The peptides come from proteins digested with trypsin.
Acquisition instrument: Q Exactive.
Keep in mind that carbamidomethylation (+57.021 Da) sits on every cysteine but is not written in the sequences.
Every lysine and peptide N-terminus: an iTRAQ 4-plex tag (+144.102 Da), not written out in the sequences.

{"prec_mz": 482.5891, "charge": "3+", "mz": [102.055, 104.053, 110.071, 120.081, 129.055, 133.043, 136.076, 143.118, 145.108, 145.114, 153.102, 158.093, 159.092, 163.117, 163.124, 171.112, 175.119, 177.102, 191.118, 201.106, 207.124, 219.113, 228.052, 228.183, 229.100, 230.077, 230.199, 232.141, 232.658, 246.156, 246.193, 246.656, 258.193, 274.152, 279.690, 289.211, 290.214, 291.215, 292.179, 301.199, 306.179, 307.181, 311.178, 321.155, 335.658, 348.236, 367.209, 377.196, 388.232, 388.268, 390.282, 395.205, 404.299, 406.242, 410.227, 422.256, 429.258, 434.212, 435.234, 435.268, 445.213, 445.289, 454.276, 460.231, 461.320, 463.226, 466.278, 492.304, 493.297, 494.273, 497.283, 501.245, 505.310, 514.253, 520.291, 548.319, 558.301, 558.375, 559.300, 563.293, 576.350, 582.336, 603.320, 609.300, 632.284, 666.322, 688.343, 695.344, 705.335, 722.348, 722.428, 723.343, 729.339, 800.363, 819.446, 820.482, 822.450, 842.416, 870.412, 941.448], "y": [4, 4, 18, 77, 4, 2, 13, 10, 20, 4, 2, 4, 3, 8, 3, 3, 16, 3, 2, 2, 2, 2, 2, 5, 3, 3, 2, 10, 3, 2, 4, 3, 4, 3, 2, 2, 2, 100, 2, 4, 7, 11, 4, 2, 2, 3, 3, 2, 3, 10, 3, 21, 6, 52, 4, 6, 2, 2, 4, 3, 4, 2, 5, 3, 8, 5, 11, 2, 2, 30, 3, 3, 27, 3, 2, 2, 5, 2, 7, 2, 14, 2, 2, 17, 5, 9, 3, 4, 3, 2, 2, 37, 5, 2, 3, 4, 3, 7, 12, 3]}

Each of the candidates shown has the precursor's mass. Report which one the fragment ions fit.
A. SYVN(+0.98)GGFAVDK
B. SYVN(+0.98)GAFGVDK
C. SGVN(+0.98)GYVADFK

Option A.

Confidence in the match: 0.99
Explained peaks: Imm-F (120.081) | Imm-Y (136.076) | internal AV-CO (143.118) | intact tag (145.108) | internal AV (171.112) | internal FA-CO (191.118) | internal FA (219.113) | internal N(+0.98)GG (230.077) | b1 (232.141) | y1 (291.215) | a2 (367.209) | b2-H2O (377.196) | y2-H2O (388.232) | b2 (395.205) | y2 (406.242) | y7-H2O^2+ (410.227) | a3 (466.278) | b3 (494.273) | y3 (505.310) | y4 (576.350) | b4 (609.300) | b5 (666.322) | a6 (695.344) | b6-H2O (705.335) | b6 (723.343) | y7-H2O (819.446) | a7 (842.416) | b7 (870.412) | b8 (941.448)